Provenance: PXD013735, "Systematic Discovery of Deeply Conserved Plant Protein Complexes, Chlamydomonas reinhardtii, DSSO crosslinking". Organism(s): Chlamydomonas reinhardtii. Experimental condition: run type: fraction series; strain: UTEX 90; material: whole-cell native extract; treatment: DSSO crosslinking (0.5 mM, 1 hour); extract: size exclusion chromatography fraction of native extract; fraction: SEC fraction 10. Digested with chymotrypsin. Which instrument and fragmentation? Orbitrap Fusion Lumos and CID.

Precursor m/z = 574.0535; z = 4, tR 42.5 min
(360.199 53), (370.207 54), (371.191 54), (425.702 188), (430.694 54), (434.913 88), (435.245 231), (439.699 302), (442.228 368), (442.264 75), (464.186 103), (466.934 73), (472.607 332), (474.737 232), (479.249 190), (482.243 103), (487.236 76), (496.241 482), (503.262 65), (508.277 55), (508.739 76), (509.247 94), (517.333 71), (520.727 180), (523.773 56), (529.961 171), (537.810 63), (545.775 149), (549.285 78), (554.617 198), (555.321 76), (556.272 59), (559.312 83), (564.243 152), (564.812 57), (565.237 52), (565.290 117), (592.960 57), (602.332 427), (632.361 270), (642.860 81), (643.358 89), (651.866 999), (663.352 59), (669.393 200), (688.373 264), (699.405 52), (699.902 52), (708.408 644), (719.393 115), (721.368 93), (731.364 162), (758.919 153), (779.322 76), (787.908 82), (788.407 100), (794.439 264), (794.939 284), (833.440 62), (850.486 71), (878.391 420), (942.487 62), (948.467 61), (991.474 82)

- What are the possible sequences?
  TEM[Oxidation]KESGVIVEKNLSDSKVAL, 0.99

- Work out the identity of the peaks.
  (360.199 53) y7++, (370.207 54) unknown, (371.191 54) unknown, (425.702 188) unknown, (430.694 54) b8-H2O++, (434.913 88) y12+++, (435.245 231) unknown, (439.699 302) b8++, (442.228 368) b4-CH4SO, (442.264 75) unknown, (464.186 103) unknown, (466.934 73) unknown, (472.607 332) y13+++, (474.737 232) unknown, (479.249 190) unknown, (482.243 103) unknown, (487.236 76) b9-H2O++, (496.241 482) b9++, (503.262 65) unknown, (508.277 55) unknown, (508.739 76) unknown, (509.247 94) unknown, (517.333 71) y5, (520.727 180) unknown, (523.773 56) unknown, (529.961 171) unknown, (537.810 63) y10++, (545.775 149) b10++, (549.285 78) unknown, (554.617 198) b15+++, (555.321 76) unknown, (556.272 59) unknown, (559.312 83) unknown, (564.243 152) unknown, (564.812 57) unknown, (565.237 52) unknown, (565.290 117) unknown, (592.960 57) b16+++, (602.332 427) y11++, (632.361 270) y6, (642.860 81) y12-H2O++, (643.358 89) y12-NH3++, (651.866 999) y12++, (663.352 59) unknown, (669.393 200) unknown, (688.373 264) y19+++, (699.405 52) y13-H2O++, (699.902 52) y13-H2O++ M+1, (708.408 644) y13++, (719.393 115) y7, (721.368 93) b20+++, (731.364 162) b13++, (758.919 153) unknown, (779.322 76) b7, (787.908 82) b14++, (788.407 100) b14++ M+1, (794.439 264) unknown, (794.939 284) unknown, (833.440 62) unknown, (850.486 71) unknown, (878.391 420) b8, (942.487 62) unknown, (948.467 61) unknown, (991.474 82) b9

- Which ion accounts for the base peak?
  m/z 651.866 represents y12++, namely the last 12 residues (VEKNLSDSKVAL), charge 2+.

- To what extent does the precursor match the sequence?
  The calculated m/z equals 574.0543; accordingly, the error equals -1.5 ppm.

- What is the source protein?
  ATP synthase subunit beta, chloroplastic (atpB, P06541), residues 204 to 224 (shared; other genes: 7).